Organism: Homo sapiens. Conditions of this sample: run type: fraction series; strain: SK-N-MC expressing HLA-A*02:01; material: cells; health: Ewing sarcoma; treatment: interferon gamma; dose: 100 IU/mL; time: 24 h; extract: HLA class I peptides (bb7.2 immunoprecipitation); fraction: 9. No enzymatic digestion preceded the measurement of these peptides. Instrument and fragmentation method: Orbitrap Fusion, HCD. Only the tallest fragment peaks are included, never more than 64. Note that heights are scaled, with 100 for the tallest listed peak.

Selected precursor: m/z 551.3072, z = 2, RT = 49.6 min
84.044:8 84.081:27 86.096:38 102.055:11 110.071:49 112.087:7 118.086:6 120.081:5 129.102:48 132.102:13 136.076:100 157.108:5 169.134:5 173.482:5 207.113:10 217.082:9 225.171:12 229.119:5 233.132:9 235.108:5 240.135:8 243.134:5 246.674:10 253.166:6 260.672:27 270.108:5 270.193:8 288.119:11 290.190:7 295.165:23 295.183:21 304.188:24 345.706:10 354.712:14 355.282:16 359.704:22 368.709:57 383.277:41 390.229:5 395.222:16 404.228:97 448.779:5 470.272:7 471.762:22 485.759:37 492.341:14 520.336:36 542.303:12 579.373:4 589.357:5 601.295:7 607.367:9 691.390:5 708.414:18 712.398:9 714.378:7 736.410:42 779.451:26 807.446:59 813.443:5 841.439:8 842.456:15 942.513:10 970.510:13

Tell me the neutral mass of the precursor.
It is 1100.600 Da, since (m/z − 1.00728) × 2 gives that value.

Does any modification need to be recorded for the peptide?
Nope.

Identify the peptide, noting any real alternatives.
RLLHSEAYL
Estimated confidence: 99%

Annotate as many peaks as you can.
y1	132.102
y2	295.165
b2	270.193
b3	383.277
b4	520.336
b4^2	260.672
b5	607.367
b5^2	304.188
b6	736.410
b6^2	368.709
b7	807.446
b7^2	404.228
b8	970.510
b8^2	485.759
b2-NH3	253.166
b5-H2O	589.357
b5-H2O^2	295.183
b6-H2O^2	359.704
b7-H2O^2	395.222
a3	355.282
a4	492.341
a5	579.373
a6	708.414
a7	779.451
a8	942.513
parent-H2O^2	542.303
AY-CO internal	207.113
SE internal	217.082
AY internal	235.108
SEA-H2O internal	270.108
SEA internal	288.119
imm E-H2O	84.044
imm L/I	86.096
imm E	102.055
imm H	110.071
imm R-NH3	112.087
imm Y	136.076

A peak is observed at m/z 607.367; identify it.
The annotation at m/z 607.367 is b5, which stands for the first 5 residues (RLLHS), charge 1+.

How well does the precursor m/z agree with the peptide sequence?
Compared with the calculated m/z (551.3062), the error amounts to +1.8 ppm.

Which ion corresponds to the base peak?
That's imm Y at m/z 136.076, in other words the immonium ion of tyrosine.

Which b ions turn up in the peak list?
b2, b3, b4, b5, b6, b7 and b8.